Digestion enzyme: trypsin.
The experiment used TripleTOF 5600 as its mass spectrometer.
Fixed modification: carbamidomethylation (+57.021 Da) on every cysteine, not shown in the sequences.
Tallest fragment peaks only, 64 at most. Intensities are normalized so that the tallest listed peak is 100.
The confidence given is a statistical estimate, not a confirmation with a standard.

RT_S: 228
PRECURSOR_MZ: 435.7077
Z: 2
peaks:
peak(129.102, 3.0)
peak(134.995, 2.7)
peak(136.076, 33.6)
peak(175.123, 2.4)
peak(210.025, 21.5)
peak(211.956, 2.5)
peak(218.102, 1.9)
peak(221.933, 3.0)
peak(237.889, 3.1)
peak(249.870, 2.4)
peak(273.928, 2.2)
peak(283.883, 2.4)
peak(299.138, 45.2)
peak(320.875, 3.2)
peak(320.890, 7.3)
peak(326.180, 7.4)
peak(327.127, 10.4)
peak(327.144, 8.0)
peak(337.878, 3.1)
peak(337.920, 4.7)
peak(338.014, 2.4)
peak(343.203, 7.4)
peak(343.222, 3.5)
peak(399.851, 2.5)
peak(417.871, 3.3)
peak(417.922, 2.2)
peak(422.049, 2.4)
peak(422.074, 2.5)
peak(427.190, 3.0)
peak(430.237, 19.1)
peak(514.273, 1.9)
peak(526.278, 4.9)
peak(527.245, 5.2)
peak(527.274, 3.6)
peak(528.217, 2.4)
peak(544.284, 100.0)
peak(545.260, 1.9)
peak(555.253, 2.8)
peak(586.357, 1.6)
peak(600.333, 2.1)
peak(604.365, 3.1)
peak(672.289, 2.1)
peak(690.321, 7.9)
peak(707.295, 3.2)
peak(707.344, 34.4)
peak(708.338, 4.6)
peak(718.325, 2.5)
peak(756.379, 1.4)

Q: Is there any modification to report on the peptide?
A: No.

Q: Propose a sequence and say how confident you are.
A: YYNSPAR [99%]

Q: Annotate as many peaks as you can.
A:
- Y immonium, 136.076
- a2, 299.138
- y3-17, 326.180
- y3, 343.203
- parent-17^2, 427.190
- y4, 430.237
- y5-18, 526.278
- b4, 528.217
- y5, 544.284
- y6-17, 690.321
- y6, 707.344

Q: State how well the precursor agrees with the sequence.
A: Referenced to the computed m/z of 435.7089, the error is -2.7 ppm.

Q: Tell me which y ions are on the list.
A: y3, y4, y5 and y6.

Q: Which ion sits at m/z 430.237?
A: The ion y4 accounts for m/z 430.237: the last 4 residues (SPAR), charge 1+.